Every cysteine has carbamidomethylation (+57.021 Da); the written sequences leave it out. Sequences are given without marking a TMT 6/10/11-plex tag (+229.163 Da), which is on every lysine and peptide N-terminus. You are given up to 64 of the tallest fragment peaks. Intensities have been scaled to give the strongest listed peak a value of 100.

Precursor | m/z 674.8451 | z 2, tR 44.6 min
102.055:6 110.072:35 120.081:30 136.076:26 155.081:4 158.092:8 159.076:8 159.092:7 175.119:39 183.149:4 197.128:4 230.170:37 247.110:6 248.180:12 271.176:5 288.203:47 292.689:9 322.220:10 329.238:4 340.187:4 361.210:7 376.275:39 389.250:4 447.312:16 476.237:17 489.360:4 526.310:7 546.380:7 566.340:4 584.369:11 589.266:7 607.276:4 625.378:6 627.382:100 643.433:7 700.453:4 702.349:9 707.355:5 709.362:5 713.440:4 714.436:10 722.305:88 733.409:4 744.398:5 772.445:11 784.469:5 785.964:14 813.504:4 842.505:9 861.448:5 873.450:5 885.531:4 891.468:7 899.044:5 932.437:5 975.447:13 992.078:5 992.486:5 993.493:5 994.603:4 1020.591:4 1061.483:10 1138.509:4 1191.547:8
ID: MDMDPLELR - 0.99
Mods: only the fixed ones; Formula: C54[13C]4H98N13[15N]O18S2; Calculated monoisotopic mass: 1347.6729 Da; Precursor mass error: +2.0 ppm; Backbone bonds with an ion: 7 of 8; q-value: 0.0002; Precursor neutral mass: 1347.676 Da; Residues the ladder does not order: P5-L6
Identified fragments: {"102.06": "immonium E", "158.09": "y1-NH3", "175.12": "y1", "230.17": "tag ion", "271.18": "y2-NH3", "288.20": "y2", "340.19": "int. PLE", "361.21": "b1", "476.24": "b2", "589.27": "b3-H2O", "607.28": "b3", "627.38": "y5", "722.31": "b4", "873.45": "y7", "932.44": "b6", "1061.48": "b7"}

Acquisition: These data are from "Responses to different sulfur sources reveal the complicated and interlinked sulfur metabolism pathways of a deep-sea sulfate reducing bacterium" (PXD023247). The origin of the sample is Oceanidesulfovibrio marinus. Conditions of this sample: run type: fraction series; strain: CS1; material: cells. Protease for the digest: trypsin. The spectra come from Q Exactive Plus, and fragmentation was by HCD.